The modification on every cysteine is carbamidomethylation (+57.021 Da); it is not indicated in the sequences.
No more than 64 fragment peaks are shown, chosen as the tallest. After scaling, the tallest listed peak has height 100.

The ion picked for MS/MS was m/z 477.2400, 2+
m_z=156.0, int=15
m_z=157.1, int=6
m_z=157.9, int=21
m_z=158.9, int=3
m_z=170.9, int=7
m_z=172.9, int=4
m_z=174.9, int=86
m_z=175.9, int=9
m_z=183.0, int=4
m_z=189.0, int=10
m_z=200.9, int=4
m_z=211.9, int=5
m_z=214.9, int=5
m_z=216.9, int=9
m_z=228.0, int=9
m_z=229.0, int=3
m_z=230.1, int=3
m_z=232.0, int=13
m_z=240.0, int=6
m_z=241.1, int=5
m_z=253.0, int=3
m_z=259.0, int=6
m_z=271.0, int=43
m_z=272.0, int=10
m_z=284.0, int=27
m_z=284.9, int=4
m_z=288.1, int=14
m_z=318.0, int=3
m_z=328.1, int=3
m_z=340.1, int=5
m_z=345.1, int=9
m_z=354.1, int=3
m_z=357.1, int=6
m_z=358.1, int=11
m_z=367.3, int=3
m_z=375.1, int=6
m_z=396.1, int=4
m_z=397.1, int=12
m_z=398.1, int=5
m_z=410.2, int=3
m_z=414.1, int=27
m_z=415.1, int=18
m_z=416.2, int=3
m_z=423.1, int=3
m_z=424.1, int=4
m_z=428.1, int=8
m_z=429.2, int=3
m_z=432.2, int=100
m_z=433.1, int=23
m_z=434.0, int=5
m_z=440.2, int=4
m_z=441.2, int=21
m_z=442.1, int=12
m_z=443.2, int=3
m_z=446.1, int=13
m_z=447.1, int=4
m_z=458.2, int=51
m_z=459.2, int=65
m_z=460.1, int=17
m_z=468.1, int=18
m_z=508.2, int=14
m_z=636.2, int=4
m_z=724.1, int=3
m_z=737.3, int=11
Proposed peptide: TDTQYIGR (prob. 0.99)
Mass error: +4.2 ppm
Bond coverage: 6 of 7
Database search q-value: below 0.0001
Neutral mass: 952.465 Da
Residues the ladder does not order: T1-D2
Ions assigned:
m_z=156.0, int=15, assignment=n/a
m_z=157.1, int=6, assignment=n/a
m_z=157.9, int=21, assignment=n/a
m_z=158.9, int=3, assignment=n/a
m_z=170.9, int=7, assignment=n/a
m_z=172.9, int=4, assignment=n/a
m_z=174.9, int=86, assignment=y1
m_z=175.9, int=9, assignment=n/a
m_z=183.0, int=4, assignment=n/a
m_z=189.0, int=10, assignment=a2
m_z=200.9, int=4, assignment=n/a
m_z=211.9, int=5, assignment=n/a
m_z=214.9, int=5, assignment=n/a
m_z=216.9, int=9, assignment=b2
m_z=228.0, int=9, assignment=n/a
m_z=229.0, int=3, assignment=n/a
m_z=230.1, int=3, assignment=n/a
m_z=232.0, int=13, assignment=y2
m_z=240.0, int=6, assignment=n/a
m_z=241.1, int=5, assignment=n/a
m_z=253.0, int=3, assignment=n/a
m_z=259.0, int=6, assignment=n/a
m_z=271.0, int=43, assignment=n/a
m_z=272.0, int=10, assignment=n/a
m_z=284.0, int=27, assignment=n/a
m_z=284.9, int=4, assignment=n/a
m_z=288.1, int=14, assignment=n/a
m_z=318.0, int=3, assignment=b3
m_z=328.1, int=3, assignment=y3-NH3
m_z=340.1, int=5, assignment=n/a
m_z=345.1, int=9, assignment=y3
m_z=354.1, int=3, assignment=n/a
m_z=357.1, int=6, assignment=n/a
m_z=358.1, int=11, assignment=n/a
m_z=367.3, int=3, assignment=n/a
m_z=375.1, int=6, assignment=n/a
m_z=396.1, int=4, assignment=n/a
m_z=397.1, int=12, assignment=n/a
m_z=398.1, int=5, assignment=n/a
m_z=410.2, int=3, assignment=n/a
m_z=414.1, int=27, assignment=n/a
m_z=415.1, int=18, assignment=n/a
m_z=416.2, int=3, assignment=n/a
m_z=423.1, int=3, assignment=n/a
m_z=424.1, int=4, assignment=n/a
m_z=428.1, int=8, assignment=b4-H2O
m_z=429.2, int=3, assignment=n/a
m_z=432.2, int=100, assignment=n/a
m_z=433.1, int=23, assignment=n/a
m_z=434.0, int=5, assignment=n/a
m_z=440.2, int=4, assignment=n/a
m_z=441.2, int=21, assignment=n/a
m_z=442.1, int=12, assignment=n/a
m_z=443.2, int=3, assignment=n/a
m_z=446.1, int=13, assignment=b4
m_z=447.1, int=4, assignment=b4 13C
m_z=458.2, int=51, assignment=n/a
m_z=459.2, int=65, assignment=n/a
m_z=460.1, int=17, assignment=n/a
m_z=468.1, int=18, assignment=parent-H2O++
m_z=508.2, int=14, assignment=y4
m_z=636.2, int=4, assignment=y5
m_z=724.1, int=3, assignment=n/a
m_z=737.3, int=11, assignment=y6

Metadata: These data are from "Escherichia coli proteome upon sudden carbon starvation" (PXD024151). The sample is from Escherichia coli. Experimental condition: material: cells. Digestion was done with trypsin. Peptides were fragmented with CID and the spectra were recorded on LTQ Orbitrap Elite. Fragment tolerance: 0.5 m/z.